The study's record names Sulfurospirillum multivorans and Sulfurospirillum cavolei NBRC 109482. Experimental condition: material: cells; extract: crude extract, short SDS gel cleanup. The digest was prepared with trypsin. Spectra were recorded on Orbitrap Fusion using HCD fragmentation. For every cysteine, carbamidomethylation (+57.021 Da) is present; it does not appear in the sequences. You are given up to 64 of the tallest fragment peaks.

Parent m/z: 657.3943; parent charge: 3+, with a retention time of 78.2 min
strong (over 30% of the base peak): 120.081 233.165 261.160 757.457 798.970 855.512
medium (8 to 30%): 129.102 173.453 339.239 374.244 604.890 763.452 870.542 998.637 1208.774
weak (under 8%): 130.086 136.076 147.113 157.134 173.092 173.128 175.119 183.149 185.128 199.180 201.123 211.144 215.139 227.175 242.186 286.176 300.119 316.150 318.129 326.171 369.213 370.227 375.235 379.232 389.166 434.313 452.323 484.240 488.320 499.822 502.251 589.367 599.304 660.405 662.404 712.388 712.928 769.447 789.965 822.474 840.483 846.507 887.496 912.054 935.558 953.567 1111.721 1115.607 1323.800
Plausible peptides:
#1 FILATTDPLKLPATILSR 0.99
Modified residues: none | Molecular formula: C92H156N22O25 | Mass error: -0.1 ppm | Share of listed intensity explained: 88% | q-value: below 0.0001 | Residues whose order the peaks leave open: L16-S17
Fragment matches:
y1+: 175.119
y3+: 375.235
y4+: 488.320
y5+: 589.367
y6+: 660.405
y7+: 757.457
y7++: 379.232
y8+: 870.542
y9+: 998.637
y9++: 499.822
y10+: 1111.721
y11+: 1208.774
y11++: 604.890
y12+: 1323.800
y12++: 662.404
y13++: 712.928
y14++: 763.452
y15++: 798.970
y16++: 855.512
y17++: 912.054
b2+: 261.160
b3+: 374.244
y7-H2O++: 370.227
b15-NH3++: 789.965
b16-NH3++: 846.507
a2+: 233.165
int(LA-CO): 157.134
int(AT): 173.092
int(LS-CO): 173.128
int(PL-CO): 183.149
int(LA): 185.128
int(IL-CO): 199.180
int(LS): 201.123
int(PL): 211.144
int(TI): 215.139
int(IL): 227.175
int(LK): 242.186
int(LAT): 286.176
int(TTD-H2O): 300.119
int(TTD): 318.129
int(DPL): 326.171
int(PLK): 339.239
int(ATTD): 389.166
int(PLKL): 452.323
immonium F: 120.081